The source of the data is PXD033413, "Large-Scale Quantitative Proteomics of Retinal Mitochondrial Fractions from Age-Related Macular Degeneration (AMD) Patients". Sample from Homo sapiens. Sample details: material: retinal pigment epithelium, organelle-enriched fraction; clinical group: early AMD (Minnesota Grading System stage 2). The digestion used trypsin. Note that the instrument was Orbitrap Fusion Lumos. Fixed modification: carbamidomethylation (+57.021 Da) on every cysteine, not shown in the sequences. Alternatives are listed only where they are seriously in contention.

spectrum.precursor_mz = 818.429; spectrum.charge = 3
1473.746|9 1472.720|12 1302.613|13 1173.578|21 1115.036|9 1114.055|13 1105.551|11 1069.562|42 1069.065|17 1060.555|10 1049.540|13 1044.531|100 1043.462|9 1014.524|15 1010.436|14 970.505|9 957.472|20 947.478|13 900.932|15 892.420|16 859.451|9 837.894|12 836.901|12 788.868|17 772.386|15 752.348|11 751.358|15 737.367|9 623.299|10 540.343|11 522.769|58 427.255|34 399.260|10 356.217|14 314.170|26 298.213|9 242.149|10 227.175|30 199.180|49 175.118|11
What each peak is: {"175.118": "y1", "623.299": "y5", "751.358": "y6", "947.478": "y8", "1044.531": "y9", "522.769": "y9²⁺", "1173.578": "y10", "1302.613": "y11", "1472.720": "y13", "772.386": "y14²⁺", "836.901": "y15²⁺", "900.932": "y16²⁺", "957.472": "y17²⁺", "1049.540": "y19²⁺", "1114.055": "y20²⁺", "227.175": "b2", "356.217": "b3", "427.255": "b4", "540.343": "b5", "892.420": "y16-NH3²⁺", "1105.551": "y20-NH3²⁺", "199.180": "a2", "399.260": "a4", "242.149": "internal LQ", "298.213": "internal ALL", "314.170": "internal LEA"}
Leading candidate: LLEALLQEAGLEEPPVQHSSHR (almost certain)
Theoretical neutral mass: 2452.2710 Da
Share of listed intensity explained: 74%
Protein: Phospholipid-transporting ATPase ABCA7 (ABCA7, Q8IZY2)
Protein positions: 1296-1317
Organism: Homo sapiens
Neutral mass: 2452.265 Da
Residues whose order the peaks leave open: G10-L11, P15-V16, H18-H21